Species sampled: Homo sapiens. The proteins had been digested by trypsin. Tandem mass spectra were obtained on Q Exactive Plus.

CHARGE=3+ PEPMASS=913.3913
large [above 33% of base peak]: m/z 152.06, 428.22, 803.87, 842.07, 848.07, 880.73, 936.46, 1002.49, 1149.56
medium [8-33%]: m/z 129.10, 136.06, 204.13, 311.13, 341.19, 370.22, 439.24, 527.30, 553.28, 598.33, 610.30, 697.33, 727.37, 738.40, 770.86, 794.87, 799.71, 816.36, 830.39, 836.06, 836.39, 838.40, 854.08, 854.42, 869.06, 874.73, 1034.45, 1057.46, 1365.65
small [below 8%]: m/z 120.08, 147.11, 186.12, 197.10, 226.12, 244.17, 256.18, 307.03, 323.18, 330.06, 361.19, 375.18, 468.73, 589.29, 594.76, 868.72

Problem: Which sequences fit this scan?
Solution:
  RVNS(ph)NGKES(ph)PGSSEFFQEAVSHGK	0.98

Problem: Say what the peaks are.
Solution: b2-NH3++ (120.08), y1-H2O (129.10), y1 (147.11), y2-H2O (186.12), y2 (204.13), b2 (256.18), y3-H2O (323.18), y3 (341.19), b3 (370.22), y4 (428.22), b4-H3PO4 (439.24), y5 (527.30), b5-H3PO4 (553.28), b11-H3PO4++ (594.76), y6 (598.33), b6-H3PO4 (610.30), y7 (727.37), b7-H3PO4 (738.40), y15-H2O++ (794.87), y15++ (803.87), y8-NH3 (838.40), p-H3PO4+++ (880.73), y9 (1002.49), b9-H3PO4 (1034.45), y10 (1149.56), y12 (1365.65)